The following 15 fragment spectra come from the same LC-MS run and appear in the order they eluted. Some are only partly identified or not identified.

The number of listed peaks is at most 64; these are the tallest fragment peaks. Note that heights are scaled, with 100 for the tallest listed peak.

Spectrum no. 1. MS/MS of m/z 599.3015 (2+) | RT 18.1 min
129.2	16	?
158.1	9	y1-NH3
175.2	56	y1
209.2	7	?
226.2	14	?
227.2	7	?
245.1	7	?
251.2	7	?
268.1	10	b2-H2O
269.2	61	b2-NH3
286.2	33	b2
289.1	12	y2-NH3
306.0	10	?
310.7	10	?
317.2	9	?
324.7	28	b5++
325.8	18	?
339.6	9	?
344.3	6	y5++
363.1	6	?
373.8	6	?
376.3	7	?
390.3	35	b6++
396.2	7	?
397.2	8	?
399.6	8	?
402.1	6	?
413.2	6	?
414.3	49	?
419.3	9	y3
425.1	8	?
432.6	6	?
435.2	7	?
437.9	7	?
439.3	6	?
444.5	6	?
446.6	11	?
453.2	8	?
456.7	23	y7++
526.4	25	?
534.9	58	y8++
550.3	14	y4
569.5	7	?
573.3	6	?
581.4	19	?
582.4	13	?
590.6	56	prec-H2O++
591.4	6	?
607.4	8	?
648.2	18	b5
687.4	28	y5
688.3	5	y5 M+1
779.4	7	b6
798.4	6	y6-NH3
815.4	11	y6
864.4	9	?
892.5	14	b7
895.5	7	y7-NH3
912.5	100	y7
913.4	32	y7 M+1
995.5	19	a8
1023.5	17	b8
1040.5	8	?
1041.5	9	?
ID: ERPQHMLMR
Certainty: firm, 99%
Mods: none; Intensity explained: 64%; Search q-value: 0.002; Protein's organism: Homo sapiens; Order taken from the database: none

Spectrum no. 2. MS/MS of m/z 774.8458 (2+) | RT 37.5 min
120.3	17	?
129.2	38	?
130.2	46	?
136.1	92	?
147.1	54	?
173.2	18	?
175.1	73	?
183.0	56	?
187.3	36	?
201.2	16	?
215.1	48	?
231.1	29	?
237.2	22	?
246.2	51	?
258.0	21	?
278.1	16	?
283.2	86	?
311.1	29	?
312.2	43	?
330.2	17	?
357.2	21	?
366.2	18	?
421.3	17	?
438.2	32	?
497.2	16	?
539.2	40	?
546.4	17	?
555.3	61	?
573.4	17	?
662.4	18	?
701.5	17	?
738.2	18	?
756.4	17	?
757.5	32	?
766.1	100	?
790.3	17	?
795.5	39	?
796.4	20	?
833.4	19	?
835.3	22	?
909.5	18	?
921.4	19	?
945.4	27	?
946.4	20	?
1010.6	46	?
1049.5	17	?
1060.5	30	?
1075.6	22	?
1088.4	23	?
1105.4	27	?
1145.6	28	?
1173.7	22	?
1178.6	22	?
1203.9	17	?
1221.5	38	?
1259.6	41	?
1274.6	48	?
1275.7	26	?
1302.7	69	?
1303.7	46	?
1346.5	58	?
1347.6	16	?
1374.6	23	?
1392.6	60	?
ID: no confident match

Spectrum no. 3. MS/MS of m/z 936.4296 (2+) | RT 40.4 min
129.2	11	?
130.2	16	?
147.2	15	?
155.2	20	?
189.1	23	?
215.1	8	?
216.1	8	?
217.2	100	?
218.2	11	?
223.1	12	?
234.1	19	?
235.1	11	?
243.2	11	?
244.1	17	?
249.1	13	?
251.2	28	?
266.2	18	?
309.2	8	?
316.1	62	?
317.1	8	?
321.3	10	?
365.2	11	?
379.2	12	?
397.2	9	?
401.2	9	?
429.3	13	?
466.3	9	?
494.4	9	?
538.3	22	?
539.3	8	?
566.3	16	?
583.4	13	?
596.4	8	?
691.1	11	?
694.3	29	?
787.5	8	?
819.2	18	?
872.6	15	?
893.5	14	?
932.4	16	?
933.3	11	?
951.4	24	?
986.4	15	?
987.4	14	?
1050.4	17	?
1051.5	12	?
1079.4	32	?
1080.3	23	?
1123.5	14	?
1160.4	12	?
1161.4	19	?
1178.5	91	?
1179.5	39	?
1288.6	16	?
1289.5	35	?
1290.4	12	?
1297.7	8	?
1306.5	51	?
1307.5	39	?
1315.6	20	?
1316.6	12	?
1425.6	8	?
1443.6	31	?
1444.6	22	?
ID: unknown

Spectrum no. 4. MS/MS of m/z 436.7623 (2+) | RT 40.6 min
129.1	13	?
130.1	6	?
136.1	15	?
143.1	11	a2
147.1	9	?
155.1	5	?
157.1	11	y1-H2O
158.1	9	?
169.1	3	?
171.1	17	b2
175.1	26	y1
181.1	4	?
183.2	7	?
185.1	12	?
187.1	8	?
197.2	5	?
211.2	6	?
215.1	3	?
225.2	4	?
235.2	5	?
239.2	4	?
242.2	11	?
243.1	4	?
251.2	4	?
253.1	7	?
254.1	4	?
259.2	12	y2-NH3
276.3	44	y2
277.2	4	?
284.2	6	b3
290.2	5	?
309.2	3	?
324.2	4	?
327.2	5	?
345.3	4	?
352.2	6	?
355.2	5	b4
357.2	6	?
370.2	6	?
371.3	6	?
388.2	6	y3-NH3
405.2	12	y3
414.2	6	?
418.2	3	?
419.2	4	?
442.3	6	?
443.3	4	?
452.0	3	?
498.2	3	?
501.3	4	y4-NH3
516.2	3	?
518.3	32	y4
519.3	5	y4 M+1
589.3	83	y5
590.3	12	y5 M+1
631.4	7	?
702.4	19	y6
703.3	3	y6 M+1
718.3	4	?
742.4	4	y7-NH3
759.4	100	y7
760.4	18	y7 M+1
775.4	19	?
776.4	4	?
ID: IGIALETR
Certainty: firm, 99%
Mods: none; Intensity explained: 62%; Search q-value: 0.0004; Protein's organism: Homo sapiens; Order taken from the database: none

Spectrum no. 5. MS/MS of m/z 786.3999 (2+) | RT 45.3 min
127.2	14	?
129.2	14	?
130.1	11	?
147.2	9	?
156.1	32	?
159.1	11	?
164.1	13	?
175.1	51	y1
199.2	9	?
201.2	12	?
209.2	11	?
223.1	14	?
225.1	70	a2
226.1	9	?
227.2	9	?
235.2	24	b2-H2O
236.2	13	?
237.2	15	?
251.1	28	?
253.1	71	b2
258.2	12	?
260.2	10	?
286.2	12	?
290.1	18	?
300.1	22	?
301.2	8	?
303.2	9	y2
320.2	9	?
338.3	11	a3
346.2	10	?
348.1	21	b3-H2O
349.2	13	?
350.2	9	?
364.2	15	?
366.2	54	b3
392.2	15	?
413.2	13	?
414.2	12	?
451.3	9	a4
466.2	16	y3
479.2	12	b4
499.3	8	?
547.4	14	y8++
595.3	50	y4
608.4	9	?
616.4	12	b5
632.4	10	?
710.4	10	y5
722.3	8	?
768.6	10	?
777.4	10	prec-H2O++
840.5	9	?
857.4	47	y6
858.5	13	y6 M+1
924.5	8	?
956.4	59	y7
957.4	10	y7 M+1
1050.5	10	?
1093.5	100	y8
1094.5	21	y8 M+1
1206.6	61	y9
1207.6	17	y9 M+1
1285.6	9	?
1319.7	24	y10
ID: N(deam)HLLHVFDEYKR
Certainty: good, 90%
Mods: deamidation on N1; Intensity explained: 62%; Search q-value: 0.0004; Protein's organism: Homo sapiens; Order taken from the database: N1-H2

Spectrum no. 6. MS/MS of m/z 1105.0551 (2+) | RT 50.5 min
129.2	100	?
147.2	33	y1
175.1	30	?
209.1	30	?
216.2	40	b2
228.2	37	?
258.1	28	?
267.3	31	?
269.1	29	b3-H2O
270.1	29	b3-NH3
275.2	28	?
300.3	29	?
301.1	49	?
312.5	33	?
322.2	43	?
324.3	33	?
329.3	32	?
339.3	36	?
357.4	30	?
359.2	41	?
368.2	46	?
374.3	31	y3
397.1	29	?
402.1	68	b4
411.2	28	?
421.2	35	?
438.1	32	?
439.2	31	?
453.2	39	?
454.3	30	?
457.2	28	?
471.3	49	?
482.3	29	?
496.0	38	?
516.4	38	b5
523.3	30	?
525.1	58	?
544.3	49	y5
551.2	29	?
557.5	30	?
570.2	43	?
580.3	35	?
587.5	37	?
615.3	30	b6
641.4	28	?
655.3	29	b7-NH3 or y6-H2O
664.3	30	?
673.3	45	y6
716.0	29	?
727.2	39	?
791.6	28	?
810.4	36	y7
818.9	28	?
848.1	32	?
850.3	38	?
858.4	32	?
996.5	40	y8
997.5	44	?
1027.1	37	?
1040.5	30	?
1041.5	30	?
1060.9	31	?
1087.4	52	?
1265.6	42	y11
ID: SKADNVGSALGPDWHEGLNLK at M+1
Certainty: firm, 99%
Mods: none; Intensity explained: 23%; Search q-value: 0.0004; Protein's organism: Homo sapiens; Order taken from the database: S1-K2, A3-D4, G7-L10, G11-D13, G17-L18, N19-L20

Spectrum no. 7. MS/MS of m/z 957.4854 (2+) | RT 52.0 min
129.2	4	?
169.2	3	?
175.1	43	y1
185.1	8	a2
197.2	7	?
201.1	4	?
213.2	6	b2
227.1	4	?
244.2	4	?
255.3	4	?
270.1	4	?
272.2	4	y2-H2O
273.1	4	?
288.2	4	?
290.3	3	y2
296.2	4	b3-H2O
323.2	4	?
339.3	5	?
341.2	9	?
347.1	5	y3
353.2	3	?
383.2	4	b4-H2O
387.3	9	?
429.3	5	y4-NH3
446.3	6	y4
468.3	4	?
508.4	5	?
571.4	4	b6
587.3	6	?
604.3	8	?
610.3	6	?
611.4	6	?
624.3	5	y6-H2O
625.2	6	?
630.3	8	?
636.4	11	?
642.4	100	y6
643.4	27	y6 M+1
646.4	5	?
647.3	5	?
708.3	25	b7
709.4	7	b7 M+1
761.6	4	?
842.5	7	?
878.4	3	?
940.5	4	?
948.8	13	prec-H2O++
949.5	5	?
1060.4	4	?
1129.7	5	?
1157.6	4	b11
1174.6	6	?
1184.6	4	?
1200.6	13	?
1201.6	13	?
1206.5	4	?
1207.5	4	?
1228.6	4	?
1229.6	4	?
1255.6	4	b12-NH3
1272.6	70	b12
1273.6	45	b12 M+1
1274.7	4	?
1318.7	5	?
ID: LVTSIGDVVNHDPVVGDR and a sodium ion in place of a proton (+21.982 Da), position not fixed by the fragments
Certainty: good, 90%
Protein's organism: Homo sapiens

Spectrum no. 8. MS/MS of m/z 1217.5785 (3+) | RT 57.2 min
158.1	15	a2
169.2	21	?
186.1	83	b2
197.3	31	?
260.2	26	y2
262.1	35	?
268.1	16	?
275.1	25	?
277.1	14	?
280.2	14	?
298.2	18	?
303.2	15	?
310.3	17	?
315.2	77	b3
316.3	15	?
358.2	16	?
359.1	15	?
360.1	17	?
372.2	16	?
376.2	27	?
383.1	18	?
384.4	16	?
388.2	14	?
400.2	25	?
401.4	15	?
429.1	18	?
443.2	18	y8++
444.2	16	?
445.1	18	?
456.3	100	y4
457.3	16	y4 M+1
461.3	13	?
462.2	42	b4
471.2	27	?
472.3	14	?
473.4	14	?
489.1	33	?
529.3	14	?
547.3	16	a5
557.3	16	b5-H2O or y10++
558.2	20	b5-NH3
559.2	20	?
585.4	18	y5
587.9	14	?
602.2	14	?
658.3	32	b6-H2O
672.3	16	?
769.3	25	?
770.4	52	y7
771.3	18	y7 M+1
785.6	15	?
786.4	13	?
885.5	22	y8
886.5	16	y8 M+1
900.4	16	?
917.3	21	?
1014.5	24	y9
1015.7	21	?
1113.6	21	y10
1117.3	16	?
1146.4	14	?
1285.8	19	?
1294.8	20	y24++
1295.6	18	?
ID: NAEFLTC(cam)NIPTSNASNNMVTTEKVEN(deam)GQEPVIK
Certainty: good, 90%
Mods: carbamidomethylation on C7 and deamidation on N26; Intensity explained: 45%; Protein's organism: Homo sapiens; Order taken from the database: N1-A2, L5-I9, P10-K23, G27-Q28, P30-V31, I32-K33

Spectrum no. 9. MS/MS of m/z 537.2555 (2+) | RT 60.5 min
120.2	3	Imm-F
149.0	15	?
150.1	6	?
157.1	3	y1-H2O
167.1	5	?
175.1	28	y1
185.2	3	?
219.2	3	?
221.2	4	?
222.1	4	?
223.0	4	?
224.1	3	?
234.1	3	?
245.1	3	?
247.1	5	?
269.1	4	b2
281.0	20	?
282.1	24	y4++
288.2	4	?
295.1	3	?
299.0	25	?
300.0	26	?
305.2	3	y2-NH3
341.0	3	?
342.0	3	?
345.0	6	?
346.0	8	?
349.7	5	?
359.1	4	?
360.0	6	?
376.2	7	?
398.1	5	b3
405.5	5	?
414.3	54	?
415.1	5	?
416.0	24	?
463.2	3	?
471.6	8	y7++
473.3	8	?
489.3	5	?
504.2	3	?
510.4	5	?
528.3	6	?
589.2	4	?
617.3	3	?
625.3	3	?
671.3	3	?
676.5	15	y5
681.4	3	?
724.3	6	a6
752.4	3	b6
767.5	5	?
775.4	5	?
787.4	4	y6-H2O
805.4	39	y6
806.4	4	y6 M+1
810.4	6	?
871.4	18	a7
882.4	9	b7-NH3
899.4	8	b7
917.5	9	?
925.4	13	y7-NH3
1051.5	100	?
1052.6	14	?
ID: MDELQLFR + a sodium ion in place of a proton (+21.982 Da) (site open)
Certainty: good, 90%
Protein's organism: Homo sapiens

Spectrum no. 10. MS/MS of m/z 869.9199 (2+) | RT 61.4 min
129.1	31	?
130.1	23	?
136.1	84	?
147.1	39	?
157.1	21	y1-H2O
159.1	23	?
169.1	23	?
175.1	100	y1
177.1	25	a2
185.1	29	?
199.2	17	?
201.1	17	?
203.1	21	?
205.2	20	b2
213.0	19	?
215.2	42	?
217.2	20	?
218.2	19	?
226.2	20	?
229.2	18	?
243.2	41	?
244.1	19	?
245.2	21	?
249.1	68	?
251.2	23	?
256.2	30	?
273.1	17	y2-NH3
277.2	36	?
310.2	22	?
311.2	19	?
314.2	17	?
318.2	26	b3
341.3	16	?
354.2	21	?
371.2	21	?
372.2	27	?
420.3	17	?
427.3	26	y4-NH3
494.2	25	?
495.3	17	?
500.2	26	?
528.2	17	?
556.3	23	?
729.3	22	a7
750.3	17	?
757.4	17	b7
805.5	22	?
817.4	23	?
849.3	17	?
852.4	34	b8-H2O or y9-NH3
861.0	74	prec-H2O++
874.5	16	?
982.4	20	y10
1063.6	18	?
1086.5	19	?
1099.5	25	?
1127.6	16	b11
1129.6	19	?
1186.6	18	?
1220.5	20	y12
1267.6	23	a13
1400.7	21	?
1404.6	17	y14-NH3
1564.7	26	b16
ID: GFLNSSELSGLPAGPDR + a sodium ion in place of a proton (+21.982 Da) (site open)
Certainty: speculative, 35%

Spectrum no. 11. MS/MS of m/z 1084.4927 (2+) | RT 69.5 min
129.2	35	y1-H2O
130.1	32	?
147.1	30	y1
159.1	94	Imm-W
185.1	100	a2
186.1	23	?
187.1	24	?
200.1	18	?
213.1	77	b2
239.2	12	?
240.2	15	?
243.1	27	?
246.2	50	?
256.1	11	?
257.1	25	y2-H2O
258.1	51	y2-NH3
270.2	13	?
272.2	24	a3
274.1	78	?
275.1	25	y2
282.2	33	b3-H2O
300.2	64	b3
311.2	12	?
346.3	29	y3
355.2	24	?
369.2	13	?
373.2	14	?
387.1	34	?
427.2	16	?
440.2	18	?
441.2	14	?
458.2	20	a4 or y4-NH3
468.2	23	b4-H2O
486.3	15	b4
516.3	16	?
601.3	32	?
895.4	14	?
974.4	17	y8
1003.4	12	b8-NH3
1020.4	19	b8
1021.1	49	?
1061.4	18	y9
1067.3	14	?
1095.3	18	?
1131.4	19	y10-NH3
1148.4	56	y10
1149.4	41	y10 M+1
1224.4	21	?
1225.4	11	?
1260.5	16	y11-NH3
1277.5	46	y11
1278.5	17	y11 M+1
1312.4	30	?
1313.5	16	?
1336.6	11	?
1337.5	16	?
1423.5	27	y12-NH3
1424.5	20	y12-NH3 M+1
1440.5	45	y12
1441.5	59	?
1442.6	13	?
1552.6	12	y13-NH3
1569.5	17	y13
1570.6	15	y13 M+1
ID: IVSWLEYESSFSNEEAQK + a sodium ion in place of a proton (+21.982 Da) (site open)
Certainty: good, 90%
Protein's organism: Homo sapiens

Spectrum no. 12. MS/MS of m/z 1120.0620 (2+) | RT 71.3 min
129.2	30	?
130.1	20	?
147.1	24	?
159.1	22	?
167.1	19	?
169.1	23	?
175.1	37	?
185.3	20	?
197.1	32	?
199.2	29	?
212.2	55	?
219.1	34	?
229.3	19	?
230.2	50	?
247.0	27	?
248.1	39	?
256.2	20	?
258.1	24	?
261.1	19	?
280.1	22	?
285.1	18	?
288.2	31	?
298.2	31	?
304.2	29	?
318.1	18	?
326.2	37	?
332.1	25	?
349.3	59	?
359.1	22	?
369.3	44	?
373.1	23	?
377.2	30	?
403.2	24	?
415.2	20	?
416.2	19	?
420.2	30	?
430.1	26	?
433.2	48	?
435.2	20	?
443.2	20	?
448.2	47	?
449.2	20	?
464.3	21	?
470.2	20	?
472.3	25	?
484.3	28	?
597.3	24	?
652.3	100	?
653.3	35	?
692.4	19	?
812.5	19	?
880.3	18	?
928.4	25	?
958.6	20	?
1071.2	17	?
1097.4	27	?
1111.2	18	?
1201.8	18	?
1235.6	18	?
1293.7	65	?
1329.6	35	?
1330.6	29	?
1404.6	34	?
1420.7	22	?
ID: unidentified

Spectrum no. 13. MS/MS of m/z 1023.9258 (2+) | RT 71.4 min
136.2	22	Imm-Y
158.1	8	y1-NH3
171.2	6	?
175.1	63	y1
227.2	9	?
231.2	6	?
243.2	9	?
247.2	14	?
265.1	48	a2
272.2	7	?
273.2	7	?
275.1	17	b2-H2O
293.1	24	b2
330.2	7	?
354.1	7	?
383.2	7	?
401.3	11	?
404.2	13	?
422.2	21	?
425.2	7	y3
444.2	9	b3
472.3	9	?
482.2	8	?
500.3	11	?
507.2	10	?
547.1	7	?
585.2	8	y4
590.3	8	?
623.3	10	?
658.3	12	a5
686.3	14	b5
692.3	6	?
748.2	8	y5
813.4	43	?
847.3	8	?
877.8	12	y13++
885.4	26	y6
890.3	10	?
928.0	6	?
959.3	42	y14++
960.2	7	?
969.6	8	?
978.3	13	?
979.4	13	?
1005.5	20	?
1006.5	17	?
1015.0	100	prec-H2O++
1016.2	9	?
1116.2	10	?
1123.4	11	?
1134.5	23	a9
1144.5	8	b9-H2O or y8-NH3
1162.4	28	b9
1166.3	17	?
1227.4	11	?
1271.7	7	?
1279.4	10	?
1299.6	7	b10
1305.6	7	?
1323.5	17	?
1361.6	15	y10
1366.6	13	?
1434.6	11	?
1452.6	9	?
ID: EYELESLFEHYC(cam)YSR with a sodium ion in place of a proton (+21.982 Da); the site is not settled
Certainty: good, 90%
Protein's organism: Homo sapiens

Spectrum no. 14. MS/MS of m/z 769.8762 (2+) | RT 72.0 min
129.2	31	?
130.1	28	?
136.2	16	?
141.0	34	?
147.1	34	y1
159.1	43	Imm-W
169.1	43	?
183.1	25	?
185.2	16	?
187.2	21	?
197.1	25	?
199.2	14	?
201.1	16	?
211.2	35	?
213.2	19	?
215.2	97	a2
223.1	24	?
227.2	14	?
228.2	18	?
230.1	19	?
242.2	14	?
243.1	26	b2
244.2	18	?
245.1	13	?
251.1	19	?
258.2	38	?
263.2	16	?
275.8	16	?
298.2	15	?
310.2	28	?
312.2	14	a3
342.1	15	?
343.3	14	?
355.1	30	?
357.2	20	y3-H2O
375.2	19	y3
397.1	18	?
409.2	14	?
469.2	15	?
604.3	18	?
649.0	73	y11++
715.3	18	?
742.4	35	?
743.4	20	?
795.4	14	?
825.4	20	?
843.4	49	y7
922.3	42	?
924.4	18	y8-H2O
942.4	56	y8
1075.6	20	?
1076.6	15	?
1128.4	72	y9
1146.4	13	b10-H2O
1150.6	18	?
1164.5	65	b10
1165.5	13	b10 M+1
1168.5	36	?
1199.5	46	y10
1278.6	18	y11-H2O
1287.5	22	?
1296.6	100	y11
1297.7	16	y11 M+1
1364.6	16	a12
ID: ELPAWVSFPDVEK, carrying a sodium ion in place of a proton (+21.982 Da) at an undetermined site
Certainty: good, 90%
Protein's organism: Homo sapiens

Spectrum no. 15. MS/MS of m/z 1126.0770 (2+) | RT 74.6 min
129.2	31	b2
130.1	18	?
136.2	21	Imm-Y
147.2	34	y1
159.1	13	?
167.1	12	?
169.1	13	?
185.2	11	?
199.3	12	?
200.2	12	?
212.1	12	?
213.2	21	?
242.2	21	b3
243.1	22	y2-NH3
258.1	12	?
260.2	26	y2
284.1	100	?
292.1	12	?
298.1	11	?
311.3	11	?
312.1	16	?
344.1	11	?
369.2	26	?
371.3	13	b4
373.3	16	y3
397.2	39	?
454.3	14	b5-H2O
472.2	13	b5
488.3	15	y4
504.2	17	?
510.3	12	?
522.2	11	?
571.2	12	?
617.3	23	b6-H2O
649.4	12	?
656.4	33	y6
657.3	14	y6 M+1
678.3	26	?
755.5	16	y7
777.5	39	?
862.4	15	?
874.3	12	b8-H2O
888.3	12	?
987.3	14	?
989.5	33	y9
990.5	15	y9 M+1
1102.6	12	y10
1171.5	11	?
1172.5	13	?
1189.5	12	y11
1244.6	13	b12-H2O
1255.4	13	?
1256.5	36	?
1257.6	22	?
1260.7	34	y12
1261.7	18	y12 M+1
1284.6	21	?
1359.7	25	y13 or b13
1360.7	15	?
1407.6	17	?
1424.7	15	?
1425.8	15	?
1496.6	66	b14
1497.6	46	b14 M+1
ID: GAIETYQEVASLPDVPADLLK plus a sodium ion in place of a proton (+21.982 Da), site not determined
Certainty: good, 90%
Protein's organism: Homo sapiens

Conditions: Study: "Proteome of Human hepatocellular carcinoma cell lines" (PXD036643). The biological source of the sample is Homo sapiens. Proteomic profiling of nine commonly used hepatocellular carcinoma cell lines, with each cell line's digest fractionated by high-pH reversed-phase chromatography into six fractions and analysed by data-dependent LC-MS/MS. The aim is a proteome overview of the cell lines and a spectral library for DIA quantification. The runs here are the six fractions of one replicate of the HCCLM3 cell line. Conditions of this sample: run type: fraction series; strain: HCCLM3; material: cultured cells; health: hepatocellular carcinoma; medium: DMEM with 10% fetal bovine serum; extract: whole-cell lysate tryptic peptides, high-pH reversed-phase fractionated; fraction: 4. Digestion enzyme: trypsin. Mass spectrometer Q Exactive HF, fragmentation HCD. Fragment tolerance: 0.5 m/z.